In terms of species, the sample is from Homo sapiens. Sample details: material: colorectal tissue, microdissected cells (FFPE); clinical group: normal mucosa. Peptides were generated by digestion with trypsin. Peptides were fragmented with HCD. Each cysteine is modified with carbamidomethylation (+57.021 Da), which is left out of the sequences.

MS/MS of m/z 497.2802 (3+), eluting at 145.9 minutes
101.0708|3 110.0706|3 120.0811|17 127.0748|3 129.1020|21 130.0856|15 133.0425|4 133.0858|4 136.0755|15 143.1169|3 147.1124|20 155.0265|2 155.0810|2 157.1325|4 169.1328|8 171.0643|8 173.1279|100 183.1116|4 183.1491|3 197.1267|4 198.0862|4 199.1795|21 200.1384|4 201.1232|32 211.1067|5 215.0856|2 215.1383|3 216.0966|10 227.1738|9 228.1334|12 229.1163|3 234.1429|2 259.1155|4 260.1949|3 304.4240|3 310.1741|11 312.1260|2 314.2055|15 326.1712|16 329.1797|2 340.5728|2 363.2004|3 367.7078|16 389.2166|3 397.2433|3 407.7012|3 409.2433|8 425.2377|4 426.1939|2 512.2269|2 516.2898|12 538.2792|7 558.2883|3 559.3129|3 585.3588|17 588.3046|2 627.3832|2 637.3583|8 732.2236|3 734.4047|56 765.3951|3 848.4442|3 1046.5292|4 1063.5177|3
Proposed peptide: SLIINTNPVEVYK
Posterior probability: 99%
Modifications: none
Formula: C68H112N16O21
From protein: Ras GTPase-activating-like protein IQGAP2 (IQGAP2, Q13576)
Location: 997-1009
Taxon: Homo sapiens
Order not shown by the fragments: S1-L2, I4-T6
Peaks accounted for: 129.1020 is y1-H2O, 130.0856 is y1-NH3, 136.0755 is immonium Y, 147.1124 is y1, 169.1328 is int PV-CO, 173.1279 is a2, 183.1116 is b2-H2O, 197.1267 is int PV, 198.0862 is int NT-H2O, 199.1795 is int LI-CO, 200.1384 is int IN-CO, 201.1232 is b2, 211.1067 is int VE-H2O, 216.0966 is int NT, 227.1738 is int LI, 228.1334 is int IN, 229.1163 is int VE, 310.1741 is y2, 314.2055 is b3, 326.1712 is int PVE, 329.1797 is int INT, 367.7078 is y6 2+, 409.2433 is y3, 425.2377 is int PVEV, 538.2792 is y4, 588.3046 is int PVEVY, 637.3583 is y5, 734.4047 is y6, 848.4442 is y7, 1046.5292 is y9-NH3